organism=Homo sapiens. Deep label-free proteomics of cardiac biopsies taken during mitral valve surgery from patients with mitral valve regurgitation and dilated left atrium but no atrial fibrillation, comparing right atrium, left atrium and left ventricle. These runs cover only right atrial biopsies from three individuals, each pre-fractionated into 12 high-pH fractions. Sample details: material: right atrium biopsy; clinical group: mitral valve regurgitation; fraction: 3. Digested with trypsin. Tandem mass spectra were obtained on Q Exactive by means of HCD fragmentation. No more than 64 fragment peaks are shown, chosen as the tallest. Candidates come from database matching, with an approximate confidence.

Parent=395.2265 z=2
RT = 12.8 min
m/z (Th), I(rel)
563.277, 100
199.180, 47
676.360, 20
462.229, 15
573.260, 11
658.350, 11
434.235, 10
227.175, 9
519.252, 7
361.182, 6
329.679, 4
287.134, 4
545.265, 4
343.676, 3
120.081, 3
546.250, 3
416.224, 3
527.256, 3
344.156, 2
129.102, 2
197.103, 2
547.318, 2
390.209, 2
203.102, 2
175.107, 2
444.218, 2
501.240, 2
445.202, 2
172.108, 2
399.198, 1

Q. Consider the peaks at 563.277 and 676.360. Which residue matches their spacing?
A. Spacing 113.083 -> leucine or isoleucine (L/I), residue mass 113.084.

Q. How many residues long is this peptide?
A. It contains 7 residues.

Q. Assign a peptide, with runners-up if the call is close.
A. LLTTGRE (95%)

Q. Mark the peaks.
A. 361.182 [y3]; 462.229 [y4]; 563.277 [y5]; 676.360 [y6]; 227.175 [b2]; 287.134 [y2-NH3]; 344.156 [y3-NH3]; 444.218 [y4-H2O]; 445.202 [y4-NH3]; 545.265 [y5-H2O]; 546.250 [y5-NH3]; 658.350 [y6-H2O]; 329.679 [y6-H2O++]; 199.180 [a2]; 175.107 [TT-CO internal]; 203.102 [TT internal]; 416.224 [TTGR internal]